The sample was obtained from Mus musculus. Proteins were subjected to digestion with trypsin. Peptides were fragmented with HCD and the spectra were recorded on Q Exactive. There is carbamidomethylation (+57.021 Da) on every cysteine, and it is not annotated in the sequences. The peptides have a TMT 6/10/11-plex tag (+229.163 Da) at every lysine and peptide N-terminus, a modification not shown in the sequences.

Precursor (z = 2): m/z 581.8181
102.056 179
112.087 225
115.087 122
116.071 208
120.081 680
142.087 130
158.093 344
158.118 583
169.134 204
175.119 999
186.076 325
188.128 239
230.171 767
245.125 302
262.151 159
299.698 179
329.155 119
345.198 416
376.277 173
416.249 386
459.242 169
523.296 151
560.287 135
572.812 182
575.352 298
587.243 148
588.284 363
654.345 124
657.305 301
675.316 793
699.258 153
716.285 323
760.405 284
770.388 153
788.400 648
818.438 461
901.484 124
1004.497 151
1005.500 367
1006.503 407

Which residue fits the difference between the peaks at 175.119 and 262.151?
The gap comes to 87.032. The residue that fits is serine (S), residue mass 87.032.

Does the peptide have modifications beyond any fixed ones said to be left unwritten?
No, none.

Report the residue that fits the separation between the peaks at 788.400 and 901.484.
The gap equals 113.084 and corresponds to leucine or isoleucine (L/I), which has a residue mass of 113.084.

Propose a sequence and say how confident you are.
DNESLISR (0.99)

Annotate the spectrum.
175.119  y1
675.316  b4
230.171  tag ion
788.400  b5
818.438  y7
345.198  b1
588.284  b3
158.093  y1-NH3
245.125  y2-NH3
657.305  b4-H2O
575.352  y5
760.405  a5
112.087  immonium R-NH3
572.812  precursor-H2O 2+
102.056  immonium E
459.242  b2
262.151  y2
770.388  b5-H2O
560.287  a3
901.484  b6